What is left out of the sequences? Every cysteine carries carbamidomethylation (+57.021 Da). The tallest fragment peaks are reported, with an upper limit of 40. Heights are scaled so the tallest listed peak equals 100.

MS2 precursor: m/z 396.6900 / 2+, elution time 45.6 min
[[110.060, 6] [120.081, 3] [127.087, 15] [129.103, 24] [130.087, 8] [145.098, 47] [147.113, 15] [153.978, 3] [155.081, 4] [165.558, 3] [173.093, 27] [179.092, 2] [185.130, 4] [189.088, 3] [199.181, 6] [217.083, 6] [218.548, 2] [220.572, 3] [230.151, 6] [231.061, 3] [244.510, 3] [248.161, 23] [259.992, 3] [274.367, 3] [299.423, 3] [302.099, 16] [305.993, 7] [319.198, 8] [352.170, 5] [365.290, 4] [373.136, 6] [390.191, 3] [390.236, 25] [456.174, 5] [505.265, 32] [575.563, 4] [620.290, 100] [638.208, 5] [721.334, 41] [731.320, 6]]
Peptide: ATDDAATK
Confidence: confident, 99%
Precursor error: -0.8 ppm; Bond coverage: 7 of 7; From protein: Mesencephalic astrocyte-derived neurotrophic factor (MANF, P55145); Position in protein: 80-87; Species: Homo sapiens; Observed mass: 791.365 Da; Residues whose order the peaks leave open: none
Annotated peaks: 129.10: y1-H2O+, 130.09: y1-NH3+, 145.10: a2+, 147.11: y1+, 155.08: b2-H2O+, 173.09: b2+, 189.09: internal TD-CO, 217.08: internal TD, 230.15: y2-H2O+, 231.06: internal DD, 248.16: y2+, 302.10: internal DDA, 319.20: y3+, 352.17: y7-H2O++, 373.14: internal DDAA, 390.24: y4+, 456.17: b5-H2O+, 505.27: y5+, 620.29: y6+, 721.33: y7+

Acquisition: Sample source (organism): Homo sapiens. Ions fragmented via HCD.